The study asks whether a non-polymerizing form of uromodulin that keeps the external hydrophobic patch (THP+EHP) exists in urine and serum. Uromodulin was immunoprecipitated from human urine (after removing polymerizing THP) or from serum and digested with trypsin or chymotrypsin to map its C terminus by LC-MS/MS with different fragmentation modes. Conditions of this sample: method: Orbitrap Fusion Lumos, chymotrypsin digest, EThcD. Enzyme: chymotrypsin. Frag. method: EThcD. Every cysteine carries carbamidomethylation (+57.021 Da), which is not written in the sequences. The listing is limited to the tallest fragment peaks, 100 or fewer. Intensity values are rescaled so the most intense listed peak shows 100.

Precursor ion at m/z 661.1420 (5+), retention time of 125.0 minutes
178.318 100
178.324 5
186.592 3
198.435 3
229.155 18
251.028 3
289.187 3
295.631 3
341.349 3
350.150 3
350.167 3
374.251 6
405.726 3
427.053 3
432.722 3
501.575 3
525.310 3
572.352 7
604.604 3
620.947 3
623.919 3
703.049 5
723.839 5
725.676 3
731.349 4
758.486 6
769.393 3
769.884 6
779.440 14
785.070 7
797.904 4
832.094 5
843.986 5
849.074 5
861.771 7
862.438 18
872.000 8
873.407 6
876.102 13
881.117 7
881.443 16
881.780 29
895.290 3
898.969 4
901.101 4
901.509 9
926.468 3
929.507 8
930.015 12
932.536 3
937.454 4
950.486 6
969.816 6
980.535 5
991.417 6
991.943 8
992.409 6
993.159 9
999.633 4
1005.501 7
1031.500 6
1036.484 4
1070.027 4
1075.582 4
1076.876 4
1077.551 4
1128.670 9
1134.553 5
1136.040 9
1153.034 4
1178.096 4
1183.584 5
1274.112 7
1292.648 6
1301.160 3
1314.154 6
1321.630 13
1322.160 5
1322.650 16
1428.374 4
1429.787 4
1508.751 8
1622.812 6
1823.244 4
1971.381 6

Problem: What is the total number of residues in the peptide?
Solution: 30 amino acid residues.

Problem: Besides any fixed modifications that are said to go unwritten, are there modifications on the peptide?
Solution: The answer is no.

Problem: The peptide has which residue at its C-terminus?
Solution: Leucine or isoleucine, symbol L/I.

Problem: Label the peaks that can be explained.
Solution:
229.155 → y2
289.187 → c3
725.676 → z19(3+)
731.349 → y13(2+)
758.486 → c7
779.440 → c14(2+)
785.070 → c21(3+)
849.074 → z23(3+)
861.771 → c23(3+)
872.000 → c16(2+)
873.407 → z16(2+)
901.101 → z24(3+)
926.468 → c25(3+)
929.507 → c17(2+)
930.015 → c17(2+) 13C
937.454 → z17(2+)
950.486 → z9
993.159 → c27(3+)
999.633 → c10
1005.501 → z27(3+)
1077.551 → y29(3+)
1128.670 → c11
1429.787 → c13

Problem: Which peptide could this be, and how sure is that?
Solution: AVTSILRVAAEDWKKGDTFSCMVGHEALPL
Estimated probability: 0.99

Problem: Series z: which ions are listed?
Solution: z9, z16, z17, z19, z23, z24 and z27.